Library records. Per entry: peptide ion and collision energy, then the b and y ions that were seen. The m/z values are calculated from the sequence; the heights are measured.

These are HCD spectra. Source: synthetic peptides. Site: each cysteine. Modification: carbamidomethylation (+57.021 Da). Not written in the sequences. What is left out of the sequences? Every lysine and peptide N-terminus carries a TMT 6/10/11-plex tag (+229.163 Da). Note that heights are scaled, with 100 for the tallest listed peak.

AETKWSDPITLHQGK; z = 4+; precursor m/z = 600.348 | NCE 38
	"281.182","1.3" y3++
	"301.207","2.7" b1
	"349.711","32.0" y4++
	"376.276","22.7" y1
	"406.253","2.7" y5++
	"413.242","2.7" y9+++
	"430.250","5.3" b2
	"433.297","72.0" y2
	"444.781","17.3" b4++
	"456.777","4.0" y6++
	"537.821","5.3" b5++
	"561.356","56.0" y3
	"561.845","6.7" y8++
	"581.337","6.7" b6++
	"619.359","8.0" y9++
	"638.851","100.0" b7++
	"687.377","6.7" b8++
	"698.415","16.0" y4
	"743.919","8.0" b9++
	"794.443","6.7" b10++
	"811.499","2.7" y5
	"912.546","2.7" y6

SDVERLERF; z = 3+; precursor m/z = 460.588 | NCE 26
	"166.086","3.0" y1
	"322.187","6.0" y2
	"360.711","14.0" y5++
	"408.724","10.0" b5++
	"425.233","1.0" y6++
	"432.229","60.0" b2
	"451.230","5.0" y3
	"465.266","2.0" b6++
	"474.767","100.0" y7++
	"529.788","14.0" b7++
	"531.298","13.0" b3
	"564.314","10.0" y4
	"660.340","7.0" b4

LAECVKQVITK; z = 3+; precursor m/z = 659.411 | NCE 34
	"343.254","50.0" b1
	"376.276","35.0" y1
	"409.271","2.0" y5++
	"414.291","24.0" b2
	"477.323","59.0" y2
	"543.334","27.0" b3
	"580.349","68.0" b6++
	"587.900","36.0" y6++
	"590.407","74.0" y3
	"637.434","18.0" y7++
	"644.378","100.0" b7++
	"689.476","39.0" y4
	"693.913","96.0" b8++
	"703.365","12.0" b4
	"717.449","36.0" y8++
	"750.455","50.0" b9++
	"781.971","25.0" y9++
	"800.978","14.0" b10++
	"802.433","8.0" b5
	"817.489","81.0" y10++

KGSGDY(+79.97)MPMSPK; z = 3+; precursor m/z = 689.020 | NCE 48
	"237.168","2.0" y2++
	"294.218","2.0" b1++
	"322.728","2.0" b2++
	"366.244","2.0" b3++
	"376.276","29.0" y1
	"394.755","3.0" b4++
	"452.269","100.0" b5++
	"473.328","42.0" y2
	"560.361","13.0" y3
	"573.783","12.0" b6++
	"587.428","5.0" b1
	"639.304","3.0" b7++
	"644.450","1.0" b2
	"691.401","6.0" y4
	"788.454","7.0" y5
	"903.530","10.0" b5

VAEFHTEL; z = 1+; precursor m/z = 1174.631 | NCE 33
	"329.239","28.0" b1
	"400.276","26.0" b2
	"499.251","11.0" y4
	"529.318","100.0" b3
	"646.320","6.0" y5
	"676.387","74.0" b4
	"775.362","3.0" y6
	"813.446","51.0" b5
	"846.399","8.0" y7
	"914.493","21.0" b6
	"1043.536","23.0" b7

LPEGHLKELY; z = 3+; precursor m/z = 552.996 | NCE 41
	"182.081","2.0" y1
	"343.254","53.0" b1
	"382.219","38.0" b5++
	"438.761","6.0" b6++
	"440.307","3.0" b2
	"516.308","3.0" y6++
	"569.350","34.0" b3
	"617.390","2.0" b7++
	"626.371","100.0" b4
	"657.866","2.0" y9++
	"681.911","1.0" b8++
	"763.430","14.0" b5
	"781.466","18.0" y4
	"876.514","3.0" b6
	"894.550","12.0" y5
	"1088.630","1.0" y7

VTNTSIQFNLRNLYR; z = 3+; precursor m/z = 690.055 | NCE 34
	"175.119","100.0" y1
	"329.239","34.0" b1
	"338.182","7.0" y2
	"361.209","4.0" y5++
	"417.751","5.0" y6++
	"430.286","10.0" b2
	"451.266","6.0" y3
	"474.772","3.0" y7++
	"544.329","12.0" b3
	"548.307","8.0" y8++
	"565.309","15.0" y4
	"645.377","19.0" b4
	"712.394","6.0" y11++
	"732.409","55.0" b5
	"752.428","9.0" b11++
	"762.918","8.0" y12++
	"809.449","15.0" b12++
	"819.939","10.0" y13++
	"845.493","21.0" b6
	"865.991","27.0" b13++
	"870.463","58.0" y14++
	"947.523","43.0" b14++
	"948.537","18.0" y7
	"973.552","15.0" b7

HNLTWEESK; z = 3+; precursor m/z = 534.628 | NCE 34
	"184.118","1.0" b1++
	"232.158","8.0" y2++
	"241.140","37.0" b2++
	"297.682","30.0" b3++
	"348.206","25.0" b4++
	"367.229","22.0" b1
	"376.276","39.0" y1
	"441.245","7.0" b5++
	"463.308","94.0" y2
	"481.272","49.0" b2
	"505.766","9.0" b6++
	"570.288","3.0" b7++
	"592.350","100.0" y3
	"594.356","44.0" b3
	"695.404","71.0" b4
	"721.393","72.0" y4
	"881.483","14.0" b5
	"907.472","31.0" y5
	"1008.520","6.0" y6
	"1010.526","4.0" b6